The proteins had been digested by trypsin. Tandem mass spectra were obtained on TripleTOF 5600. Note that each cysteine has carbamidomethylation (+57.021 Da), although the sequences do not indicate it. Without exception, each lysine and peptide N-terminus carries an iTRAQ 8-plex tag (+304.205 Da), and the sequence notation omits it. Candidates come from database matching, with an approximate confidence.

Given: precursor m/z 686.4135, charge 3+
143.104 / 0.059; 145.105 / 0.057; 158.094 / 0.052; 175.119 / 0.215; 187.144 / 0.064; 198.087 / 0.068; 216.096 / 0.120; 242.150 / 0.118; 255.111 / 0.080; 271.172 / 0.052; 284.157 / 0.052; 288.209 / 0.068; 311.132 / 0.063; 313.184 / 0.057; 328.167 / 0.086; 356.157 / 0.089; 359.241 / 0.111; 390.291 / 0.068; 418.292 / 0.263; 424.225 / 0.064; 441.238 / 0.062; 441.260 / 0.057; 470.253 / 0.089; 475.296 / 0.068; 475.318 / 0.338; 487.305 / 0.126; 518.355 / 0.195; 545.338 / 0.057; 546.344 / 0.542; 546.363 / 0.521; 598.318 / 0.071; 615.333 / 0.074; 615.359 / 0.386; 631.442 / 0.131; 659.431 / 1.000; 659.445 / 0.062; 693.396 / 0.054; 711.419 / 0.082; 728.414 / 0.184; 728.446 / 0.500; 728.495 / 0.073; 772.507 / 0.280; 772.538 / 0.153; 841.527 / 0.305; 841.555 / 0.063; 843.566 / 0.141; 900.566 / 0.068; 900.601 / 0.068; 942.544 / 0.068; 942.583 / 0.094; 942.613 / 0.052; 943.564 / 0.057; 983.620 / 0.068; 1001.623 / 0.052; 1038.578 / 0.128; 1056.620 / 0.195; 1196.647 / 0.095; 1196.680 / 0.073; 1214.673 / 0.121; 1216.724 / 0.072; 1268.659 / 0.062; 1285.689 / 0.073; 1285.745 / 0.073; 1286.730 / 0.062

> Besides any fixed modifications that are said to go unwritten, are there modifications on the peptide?
Negative.

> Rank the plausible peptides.
LGALLAGTNTLLQQALR
Probability correct: 99%
Close rivals: -

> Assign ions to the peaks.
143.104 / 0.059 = n/a; 145.105 / 0.057 = n/a; 158.094 / 0.052 = y1-NH3; 175.119 / 0.215 = y1; 187.144 / 0.064 = n/a; 198.087 / 0.068 = n/a; 216.096 / 0.120 = n/a; 242.150 / 0.118 = internal LQ; 255.111 / 0.080 = n/a; 271.172 / 0.052 = y2-NH3; 284.157 / 0.052 = n/a; 288.209 / 0.068 = y2; 311.132 / 0.063 = n/a; 313.184 / 0.057 = n/a; 328.167 / 0.086 = n/a; 356.157 / 0.089 = n/a; 359.241 / 0.111 = y3; 390.291 / 0.068 = n/a; 418.292 / 0.263 = b1; 424.225 / 0.064 = n/a; 441.238 / 0.062 = n/a; 441.260 / 0.057 = n/a; 470.253 / 0.089 = n/a; 475.296 / 0.068 = n/a; 475.318 / 0.338 = b2; 487.305 / 0.126 = y4; 518.355 / 0.195 = a3; 545.338 / 0.057 = n/a; 546.344 / 0.542 = n/a; 546.363 / 0.521 = b3; 598.318 / 0.071 = n/a; 615.333 / 0.074 = n/a; 615.359 / 0.386 = y5; 631.442 / 0.131 = n/a; 659.431 / 1.000 = n/a; 659.445 / 0.062 = b4; 693.396 / 0.054 = n/a; 711.419 / 0.082 = y6-NH3; 728.414 / 0.184 = n/a; 728.446 / 0.500 = y6; 728.495 / 0.073 = n/a; 772.507 / 0.280 = n/a; 772.538 / 0.153 = b5; 841.527 / 0.305 = y7; 841.555 / 0.063 = n/a; 843.566 / 0.141 = b6; 900.566 / 0.068 = b7; 900.601 / 0.068 = n/a; 942.544 / 0.068 = n/a; 942.583 / 0.094 = y8; 942.613 / 0.052 = n/a; 943.564 / 0.057 = n/a; 983.620 / 0.068 = b8-H2O; 1001.623 / 0.052 = b8; 1038.578 / 0.128 = n/a; 1056.620 / 0.195 = y9; 1196.647 / 0.095 = n/a; 1196.680 / 0.073 = y11-H2O; 1214.673 / 0.121 = y11; 1216.724 / 0.072 = b10; 1268.659 / 0.062 = n/a; 1285.689 / 0.073 = n/a; 1285.745 / 0.073 = y12; 1286.730 / 0.062 = n/a

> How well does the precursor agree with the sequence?
The error is -6.0 ppm, given a calculated m/z of 686.4177.

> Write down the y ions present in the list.
y1, y2, y3, y4, y5, y6, y7, y8, y9, y11 and y12.

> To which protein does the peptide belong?
COMM domain-containing protein 5 (COMMD5, A0ABI7VSK9), residues 82 to 98.